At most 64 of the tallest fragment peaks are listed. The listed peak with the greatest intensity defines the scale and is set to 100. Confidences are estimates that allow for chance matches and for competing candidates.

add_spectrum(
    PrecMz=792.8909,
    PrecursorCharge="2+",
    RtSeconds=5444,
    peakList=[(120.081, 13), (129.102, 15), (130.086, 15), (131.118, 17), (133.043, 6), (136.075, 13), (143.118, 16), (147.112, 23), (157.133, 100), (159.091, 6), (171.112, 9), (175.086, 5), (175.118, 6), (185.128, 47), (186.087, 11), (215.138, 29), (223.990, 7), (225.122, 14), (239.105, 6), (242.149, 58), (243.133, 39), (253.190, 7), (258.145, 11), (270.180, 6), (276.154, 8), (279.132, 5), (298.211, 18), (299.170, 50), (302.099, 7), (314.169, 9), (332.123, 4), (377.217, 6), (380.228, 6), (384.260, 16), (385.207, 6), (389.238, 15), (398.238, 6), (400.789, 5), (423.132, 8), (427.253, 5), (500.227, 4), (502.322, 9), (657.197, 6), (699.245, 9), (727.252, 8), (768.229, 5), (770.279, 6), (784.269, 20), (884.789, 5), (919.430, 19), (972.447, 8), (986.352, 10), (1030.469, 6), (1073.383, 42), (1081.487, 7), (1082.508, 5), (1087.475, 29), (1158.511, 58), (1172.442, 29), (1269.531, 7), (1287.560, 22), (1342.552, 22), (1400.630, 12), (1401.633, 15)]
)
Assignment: AIELFEESESFGVK (prob. 0.80); alternatively something unlisted (prob. 0.20)
Precursor neutral mass: 1583.767 Da
Assigned peaks:
- immonium F, 120.081
- y1-H2O, 129.102
- y1-NH3, 130.086
- y1, 147.112
- a2, 157.133
- b2, 185.128
- b3, 314.169
- b4, 427.253
- b8, 919.430
- b9-H2O, 1030.469

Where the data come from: The study asks how loss of mitochondrial tRNA and ribosomal protein genes has reshaped the mitochondrial translation machinery, by comparing proteomes of purified mitochondria, purified chloroplasts and total leaf tissue across flowering plants with different mitochondrial gene content. Two biological replicates were taken per species and sample type. This subset holds the Arabidopsis thaliana purified chloroplast replicates. The sample was digested using trypsin. Acquisition details: instrument Q Exactive HF, fragmentation HCD.